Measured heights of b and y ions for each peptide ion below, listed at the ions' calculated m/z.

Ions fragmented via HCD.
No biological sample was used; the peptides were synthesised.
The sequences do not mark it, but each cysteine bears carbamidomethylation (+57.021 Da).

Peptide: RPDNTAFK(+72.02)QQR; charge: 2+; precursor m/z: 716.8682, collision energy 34
<peaks>
- 175.12: 32 = y1
- 254.16: 30 = b2
- 303.18: 6 = y2
- 328.16: 1 = b6^2
- 369.19: 86 = b3
- 431.24: 4 = y3
- 483.23: 5 = b4
- 501.75: 4 = b8^2
- 565.78: 2 = b9^2
- 584.28: 4 = b5
- 629.81: 3 = b10^2
- 631.35: 4 = y4
- 638.82: 6 = y10^2
- 655.32: 12 = b6
- 778.42: 7 = y5
- 802.38: 25 = b7
- 849.46: 10 = y6
- 950.51: 10 = y7
- 1002.50: 26 = b8
- 1064.55: 100 = y8
- 1130.56: 18 = b9
- 1179.58: 28 = y9
- 1258.62: 14 = b10
- 1276.63: 52 = y10
</peaks>

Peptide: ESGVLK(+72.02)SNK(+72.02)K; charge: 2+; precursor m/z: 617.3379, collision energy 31
<peaks>
- 147.11: 35 = y1
- 217.08: 15 = b2
- 274.10: 45 = b3
- 347.23: 16 = y2
- 373.17: 19 = b4
- 374.71: 9 = y5^2
- 431.26: 21 = y6^2
- 444.23: 34 = b8^2
- 461.27: 11 = y3
- 480.79: 4 = y7^2
- 486.26: 6 = b5
- 509.30: 2 = y8^2
- 548.30: 89 = y4
- 686.37: 6 = b6
- 748.42: 90 = y5
- 773.40: 1 = b7
- 861.50: 100 = y6
- 960.57: 7 = y7
- 1017.59: 17 = y8
- 1104.63: 4 = y9
</peaks>

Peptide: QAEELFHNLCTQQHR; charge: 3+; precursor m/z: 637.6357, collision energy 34
<peaks>
- 156.59: 3 = y2^2
- 175.12: 62 = y1
- 200.10: 13 = b2
- 312.18: 26 = y2
- 329.15: 6 = b3
- 335.17: 5 = y5^2
- 415.19: 11 = y6^2
- 440.24: 32 = y3
- 471.73: 4 = y7^2
- 528.75: 19 = y8^2
- 568.30: 28 = y4
- 597.28: 70 = y9^2
- 669.34: 77 = y5
- 670.82: 43 = y10^2
- 727.36: 27 = y11^2
- 791.88: 16 = y12^2
- 829.37: 94 = y6
- 856.40: 27 = y13^2
- 891.92: 17 = y14^2
- 942.46: 60 = y7
- 1056.50: 100 = y8
- 1193.56: 20 = y9
- 1340.63: 5 = y10
</peaks>

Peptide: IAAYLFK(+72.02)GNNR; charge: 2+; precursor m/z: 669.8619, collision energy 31
<peaks>
- 175.12: 8 = y1
- 185.13: 72 = b2
- 256.17: 54 = b3
- 289.16: 5 = y2
- 330.67: 1 = y5^2
- 403.20: 7 = y3
- 404.21: 8 = y6^2
- 419.23: 22 = b4
- 460.23: 51 = y4
- 460.75: 6 = y7^2
- 532.31: 4 = b5
- 542.28: 2 = y8^2
- 577.80: 1 = y9^2
- 582.81: 2 = b10^2
- 660.34: 48 = y5
- 679.38: 1 = b6
- 807.41: 100 = y6
- 879.50: 1 = b7
- 920.49: 71 = y7
- 936.52: 1 = b8
- 1050.56: 1 = b9
- 1083.56: 33 = y8
- 1154.60: 32 = y9
- 1225.63: 15 = y10
</peaks>

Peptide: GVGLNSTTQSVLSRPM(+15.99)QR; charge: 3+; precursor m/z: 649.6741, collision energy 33
<peaks>
- 157.10: 31 = b2
- 175.12: 30 = y1
- 214.12: 46 = b3
- 545.30: 17 = y9^2
- 659.85: 42 = y11^2
- 710.37: 27 = y12^2
- 753.89: 63 = y13^2
- 810.91: 100 = y14^2
- 867.45: 11 = y15^2
- 895.96: 76 = y16^2
</peaks>

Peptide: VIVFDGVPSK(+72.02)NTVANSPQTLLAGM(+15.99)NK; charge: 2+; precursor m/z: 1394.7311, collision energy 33
<peaks>
- 213.16: 100 = b2
- 261.16: 33 = y2
- 312.23: 42 = b3
- 465.21: 63 = y4
- 536.25: 83 = y5
- 631.34: 60 = b6
- 649.33: 61 = y6
- 762.42: 22 = y7
- 1088.58: 80 = y10
- 1175.61: 32 = y11
- 1289.65: 26 = y12
- 1360.69: 57 = y13
</peaks>

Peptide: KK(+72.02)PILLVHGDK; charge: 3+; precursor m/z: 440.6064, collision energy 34
<peaks>
- 147.11: 99 = y1
- 228.61: 25 = y4^2
- 270.18: 11 = b4^2
- 278.15: 10 = y5^2
- 319.16: 46 = y3
- 329.22: 47 = b2
- 456.22: 100 = y4
- 496.30: 14 = y9^2
- 539.36: 28 = b4
- 555.29: 53 = y5
- 652.44: 30 = b5
- 668.37: 50 = y6
- 765.52: 13 = b6
- 781.46: 65 = y7
- 894.54: 16 = y8
</peaks>